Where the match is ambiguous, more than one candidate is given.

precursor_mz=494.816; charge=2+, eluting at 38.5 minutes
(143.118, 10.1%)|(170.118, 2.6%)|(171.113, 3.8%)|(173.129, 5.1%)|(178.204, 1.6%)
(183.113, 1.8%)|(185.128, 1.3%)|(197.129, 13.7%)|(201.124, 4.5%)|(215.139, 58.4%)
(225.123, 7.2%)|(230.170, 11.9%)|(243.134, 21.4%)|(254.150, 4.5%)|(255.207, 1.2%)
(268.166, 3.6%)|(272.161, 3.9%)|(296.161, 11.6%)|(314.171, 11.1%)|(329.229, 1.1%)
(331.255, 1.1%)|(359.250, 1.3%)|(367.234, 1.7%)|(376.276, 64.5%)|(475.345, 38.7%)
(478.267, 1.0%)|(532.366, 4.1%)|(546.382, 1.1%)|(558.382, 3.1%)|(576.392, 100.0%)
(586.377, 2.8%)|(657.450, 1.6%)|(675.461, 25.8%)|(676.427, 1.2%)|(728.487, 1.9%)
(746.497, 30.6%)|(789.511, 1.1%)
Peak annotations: 376.276 -> y1 | 576.392 -> y3 | 746.497 -> y5 | 243.134 -> b2 | 359.250 -> y1-NH3 | 558.382 -> y3-H2O | 728.487 -> y5-H2O | 225.123 -> b2-H2O | 215.139 -> a2 | 272.161 -> a3 | 143.118 -> LG-CO internal | 171.113 -> LG internal | 173.129 -> IS-CO internal | 183.113 -> IS-H2O internal | 201.124 -> IS internal | 230.170 -> cleaved tag
Match: ELGISIK[TMT6plex]
Est. probability: 60%
Could also be: none
Precursor neutral mass: 987.617 Da

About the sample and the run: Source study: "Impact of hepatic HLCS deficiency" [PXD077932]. The analysed material came from Mus musculus. Digest: trypsin. MS instrument: Orbitrap Fusion Lumos | fragmentation: HCD.